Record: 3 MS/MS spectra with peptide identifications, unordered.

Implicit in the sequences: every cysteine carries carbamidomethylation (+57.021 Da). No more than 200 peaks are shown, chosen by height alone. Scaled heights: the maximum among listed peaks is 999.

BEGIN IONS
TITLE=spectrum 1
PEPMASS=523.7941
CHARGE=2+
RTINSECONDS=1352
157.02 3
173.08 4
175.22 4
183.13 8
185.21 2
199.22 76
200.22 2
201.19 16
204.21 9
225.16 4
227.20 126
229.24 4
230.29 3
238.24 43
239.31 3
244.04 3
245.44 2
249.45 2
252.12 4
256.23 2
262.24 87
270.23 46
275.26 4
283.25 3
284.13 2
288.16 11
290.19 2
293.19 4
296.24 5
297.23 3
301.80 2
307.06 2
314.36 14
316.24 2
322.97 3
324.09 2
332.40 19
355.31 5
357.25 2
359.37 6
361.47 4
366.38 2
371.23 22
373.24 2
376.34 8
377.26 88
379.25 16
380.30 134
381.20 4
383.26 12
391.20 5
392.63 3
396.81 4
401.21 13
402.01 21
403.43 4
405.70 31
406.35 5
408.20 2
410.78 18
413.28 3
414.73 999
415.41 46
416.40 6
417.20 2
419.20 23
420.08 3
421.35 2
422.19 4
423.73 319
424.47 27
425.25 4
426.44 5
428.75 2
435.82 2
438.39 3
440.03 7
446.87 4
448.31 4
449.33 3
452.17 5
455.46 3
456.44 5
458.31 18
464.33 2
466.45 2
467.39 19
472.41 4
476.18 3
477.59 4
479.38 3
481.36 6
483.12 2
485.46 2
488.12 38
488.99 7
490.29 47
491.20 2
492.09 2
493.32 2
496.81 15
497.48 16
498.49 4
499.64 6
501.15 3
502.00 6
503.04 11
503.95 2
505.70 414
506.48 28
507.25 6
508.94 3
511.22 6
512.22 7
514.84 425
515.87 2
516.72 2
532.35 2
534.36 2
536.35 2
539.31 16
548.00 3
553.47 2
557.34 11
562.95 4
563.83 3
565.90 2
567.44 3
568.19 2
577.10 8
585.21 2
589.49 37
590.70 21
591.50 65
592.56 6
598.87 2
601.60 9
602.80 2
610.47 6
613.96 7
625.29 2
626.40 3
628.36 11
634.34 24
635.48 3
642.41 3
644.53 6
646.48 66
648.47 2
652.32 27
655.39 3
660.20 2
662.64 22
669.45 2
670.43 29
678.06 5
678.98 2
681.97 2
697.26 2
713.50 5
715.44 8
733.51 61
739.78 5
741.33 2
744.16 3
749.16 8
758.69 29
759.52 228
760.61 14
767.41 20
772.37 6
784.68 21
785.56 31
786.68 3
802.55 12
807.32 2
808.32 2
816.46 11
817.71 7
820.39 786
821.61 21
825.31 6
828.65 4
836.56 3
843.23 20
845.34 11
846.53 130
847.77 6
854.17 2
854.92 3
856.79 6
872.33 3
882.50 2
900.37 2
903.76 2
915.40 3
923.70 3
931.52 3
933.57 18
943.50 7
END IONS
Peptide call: LISSGGLSGAGK [0.99]
Mods: none; Chemical formula: C44H79N13O16; Error: -3.0 ppm; Explained intensity: 29%; Measured neutral mass: 1045.574 Da
Peak labels: 419.20 is y5; 589.49 is y7 +GL; 646.48 is y8 +G; 733.51 is y9 +S; 820.39 is y10 +S; 227.20 is b2 +LI; 199.22 is a2; 514.84 is prec-H2O^2; 420.08 is y5 13C

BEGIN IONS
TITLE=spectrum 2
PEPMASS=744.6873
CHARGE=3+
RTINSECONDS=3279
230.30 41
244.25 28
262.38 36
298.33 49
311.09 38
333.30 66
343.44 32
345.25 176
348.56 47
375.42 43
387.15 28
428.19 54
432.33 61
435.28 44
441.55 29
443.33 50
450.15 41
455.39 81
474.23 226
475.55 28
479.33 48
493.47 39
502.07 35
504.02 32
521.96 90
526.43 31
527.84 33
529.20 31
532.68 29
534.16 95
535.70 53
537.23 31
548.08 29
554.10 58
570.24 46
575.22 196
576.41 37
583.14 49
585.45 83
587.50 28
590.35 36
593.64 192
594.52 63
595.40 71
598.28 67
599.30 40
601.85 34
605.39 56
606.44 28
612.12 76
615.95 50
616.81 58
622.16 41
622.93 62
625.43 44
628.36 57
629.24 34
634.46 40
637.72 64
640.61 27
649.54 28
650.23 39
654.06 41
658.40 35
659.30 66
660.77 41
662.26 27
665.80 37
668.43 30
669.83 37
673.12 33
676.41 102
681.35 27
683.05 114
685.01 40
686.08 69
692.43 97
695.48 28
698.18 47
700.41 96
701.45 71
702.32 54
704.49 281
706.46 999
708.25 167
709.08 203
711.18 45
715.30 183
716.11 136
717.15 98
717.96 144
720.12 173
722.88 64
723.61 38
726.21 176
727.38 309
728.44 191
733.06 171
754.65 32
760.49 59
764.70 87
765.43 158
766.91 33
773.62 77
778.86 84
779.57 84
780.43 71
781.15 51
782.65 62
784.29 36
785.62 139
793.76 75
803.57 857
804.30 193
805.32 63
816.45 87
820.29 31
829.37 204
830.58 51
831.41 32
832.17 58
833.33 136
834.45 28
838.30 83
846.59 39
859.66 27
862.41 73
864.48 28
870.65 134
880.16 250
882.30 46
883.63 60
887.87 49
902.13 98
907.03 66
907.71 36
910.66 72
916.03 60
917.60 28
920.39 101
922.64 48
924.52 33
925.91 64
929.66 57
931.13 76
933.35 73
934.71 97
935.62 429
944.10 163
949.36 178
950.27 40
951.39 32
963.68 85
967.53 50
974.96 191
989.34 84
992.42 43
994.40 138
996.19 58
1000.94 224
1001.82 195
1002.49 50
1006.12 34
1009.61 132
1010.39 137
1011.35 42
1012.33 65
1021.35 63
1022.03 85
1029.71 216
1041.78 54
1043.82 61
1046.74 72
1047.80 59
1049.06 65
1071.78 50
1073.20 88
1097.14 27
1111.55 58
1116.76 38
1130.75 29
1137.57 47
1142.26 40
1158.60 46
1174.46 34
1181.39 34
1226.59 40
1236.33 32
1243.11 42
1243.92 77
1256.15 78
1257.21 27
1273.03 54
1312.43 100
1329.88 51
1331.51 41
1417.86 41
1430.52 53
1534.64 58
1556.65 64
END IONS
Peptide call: LVYGDGAGDTFM[Oxidation]SVVETEIGR [0.99]
Mods: oxidation on M12; Chemical formula: C96H150N24O35S; Error: -0.7 ppm; Explained intensity: 31%; Measured neutral mass: 2231.040 Da
Peak labels: 345.25 is y3 +IGR; 474.23 is y4 +E; 575.22 is y5 +T; 704.49 is y6 +E; 803.57 is y7 +V; 989.34 is y9 +SV; 1556.65 is y14; 778.86 is y14^2; 1010.39 is y19^2; 605.39 is b6; 676.41 is b7 +A; 949.36 is b10 +GDT; 764.70 is b15^2; 829.37 is b16^2 +E; 880.16 is b17^2 +T; 1000.94 is b19^2 +EI; 1029.71 is b20^2 +G; 706.46 is b14-H2O^2; 935.62 is b18-H2O^2; 715.30 is b14^2 or b8-H2O; 576.41 is y5 13C; 606.44 is b6 13C; 950.27 is b10 13C

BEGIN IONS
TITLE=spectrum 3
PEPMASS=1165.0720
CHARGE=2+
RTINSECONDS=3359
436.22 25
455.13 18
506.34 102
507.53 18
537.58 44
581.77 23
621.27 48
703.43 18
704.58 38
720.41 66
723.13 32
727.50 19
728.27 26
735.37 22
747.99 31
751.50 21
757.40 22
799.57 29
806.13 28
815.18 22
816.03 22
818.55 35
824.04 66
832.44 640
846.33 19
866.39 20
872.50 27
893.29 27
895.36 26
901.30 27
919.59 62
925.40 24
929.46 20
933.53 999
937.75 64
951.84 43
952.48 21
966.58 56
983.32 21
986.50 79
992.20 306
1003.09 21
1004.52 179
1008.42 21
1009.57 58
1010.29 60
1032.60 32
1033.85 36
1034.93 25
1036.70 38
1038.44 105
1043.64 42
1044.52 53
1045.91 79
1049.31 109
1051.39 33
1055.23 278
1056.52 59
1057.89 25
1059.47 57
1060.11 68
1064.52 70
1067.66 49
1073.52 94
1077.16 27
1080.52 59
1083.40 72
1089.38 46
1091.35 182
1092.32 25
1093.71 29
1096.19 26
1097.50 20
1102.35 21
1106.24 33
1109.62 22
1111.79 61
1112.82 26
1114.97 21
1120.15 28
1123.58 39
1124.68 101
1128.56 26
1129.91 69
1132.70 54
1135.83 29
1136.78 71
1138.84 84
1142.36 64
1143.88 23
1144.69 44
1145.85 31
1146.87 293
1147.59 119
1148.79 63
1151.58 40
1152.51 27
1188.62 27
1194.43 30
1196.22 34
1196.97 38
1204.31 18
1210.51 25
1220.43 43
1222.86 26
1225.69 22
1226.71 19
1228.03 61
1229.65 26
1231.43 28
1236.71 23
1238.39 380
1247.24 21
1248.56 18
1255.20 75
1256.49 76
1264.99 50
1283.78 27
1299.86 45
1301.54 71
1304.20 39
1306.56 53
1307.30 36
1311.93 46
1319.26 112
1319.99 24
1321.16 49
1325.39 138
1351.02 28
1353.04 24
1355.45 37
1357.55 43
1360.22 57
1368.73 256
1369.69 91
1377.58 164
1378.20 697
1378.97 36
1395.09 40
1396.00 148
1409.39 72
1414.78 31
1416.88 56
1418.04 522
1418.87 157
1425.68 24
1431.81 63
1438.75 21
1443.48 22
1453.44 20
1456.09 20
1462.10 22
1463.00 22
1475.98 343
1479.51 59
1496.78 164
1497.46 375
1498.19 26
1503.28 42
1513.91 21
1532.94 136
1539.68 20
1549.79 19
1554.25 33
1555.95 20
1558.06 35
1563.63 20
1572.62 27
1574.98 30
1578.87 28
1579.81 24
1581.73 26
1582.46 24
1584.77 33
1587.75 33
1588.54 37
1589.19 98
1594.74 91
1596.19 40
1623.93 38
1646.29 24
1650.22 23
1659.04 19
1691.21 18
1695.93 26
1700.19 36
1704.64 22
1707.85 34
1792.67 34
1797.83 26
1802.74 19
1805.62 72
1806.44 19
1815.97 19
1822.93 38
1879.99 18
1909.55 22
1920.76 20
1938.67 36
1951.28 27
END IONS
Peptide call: [Gln->pyro-Glu]-QVVVQDATWDLSATPNDPYVK [0.99]
Mods: cyclisation to pyroglutamate on the N-terminus; Chemical formula: C105H157N25O35; Error: +0.9 ppm; Explained intensity: 29%; Measured neutral mass: 2328.129 Da
Peak labels: 506.34 is y4; 621.27 is y5 +D; 832.44 is y7 +PN; 933.53 is y8 +T; 1004.52 is y9 +A; 1091.35 is y10 +S; 1319.26 is y12 +DL; 1792.67 is y16; 723.13 is b7; 1238.39 is b11; 1325.39 is b12 +S; 1497.46 is b14 +AT; 1594.74 is b15 +P; 992.20 is b9-H2O; 1220.43 is b11-H2O; 1479.51 is b14-H2O; 1805.62 is b17-H2O; 507.53 is y4 13C; 1092.32 is y10 13C; 1806.44 is b17-H2O 13C

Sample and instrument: Sample organism: Verticillium longisporum. Supernatant proteins precipitated with TCA/acetone, separated by 12% SDS-PAGE, lanes cut into ten slices, in-gel trypsin digestion; C18 PepMap nano-LC with LTQ Velos Pro MS/MS; Proteome Discoverer Sequest/Mascot search, spectral counting. Experimental condition: strain: Vl43; material: culture supernatant (exoproteome); medium: simulated xylem medium; time: 4 days in test medium after 4 days pre-culture. Protease used: trypsin. Fragmentation by CID; spectra measured on LTQ Orbitrap Velos. The fragment scans are low resolution (about ±0.5 m/z).